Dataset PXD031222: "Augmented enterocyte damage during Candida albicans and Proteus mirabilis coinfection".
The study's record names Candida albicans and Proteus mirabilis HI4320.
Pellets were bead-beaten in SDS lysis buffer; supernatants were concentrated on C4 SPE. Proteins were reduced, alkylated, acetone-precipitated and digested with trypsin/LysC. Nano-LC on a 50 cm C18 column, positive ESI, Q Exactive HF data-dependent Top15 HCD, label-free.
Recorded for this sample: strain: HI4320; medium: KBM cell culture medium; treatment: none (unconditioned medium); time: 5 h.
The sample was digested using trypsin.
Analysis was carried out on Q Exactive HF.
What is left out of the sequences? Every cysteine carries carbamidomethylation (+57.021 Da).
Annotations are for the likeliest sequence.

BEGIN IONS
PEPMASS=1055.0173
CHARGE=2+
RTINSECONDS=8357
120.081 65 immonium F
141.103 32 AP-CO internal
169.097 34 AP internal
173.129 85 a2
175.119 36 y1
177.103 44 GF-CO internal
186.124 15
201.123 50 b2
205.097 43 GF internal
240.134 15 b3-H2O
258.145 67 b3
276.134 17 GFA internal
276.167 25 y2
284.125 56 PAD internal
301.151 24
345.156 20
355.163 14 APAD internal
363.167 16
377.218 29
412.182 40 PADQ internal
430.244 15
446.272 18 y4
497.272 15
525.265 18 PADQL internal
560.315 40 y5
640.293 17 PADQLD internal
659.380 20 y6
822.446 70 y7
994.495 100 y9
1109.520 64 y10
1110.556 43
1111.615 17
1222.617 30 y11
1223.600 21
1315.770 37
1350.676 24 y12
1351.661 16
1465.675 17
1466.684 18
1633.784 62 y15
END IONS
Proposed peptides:
  SIGFAPADQLDGDYVNAVTR, probability 99%
PTMs: none; Elemental formula: C92H141N25O32; Calculated monoisotopic mass: 2108.0174 Da; Precursor mass error: +1.2 ppm; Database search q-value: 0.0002; Protein match: Enoyl-[acyl-carrier-protein] reductase [NADH] (fabI, B4EWL3); Location: 91-110; Observed mass: 2108.020 Da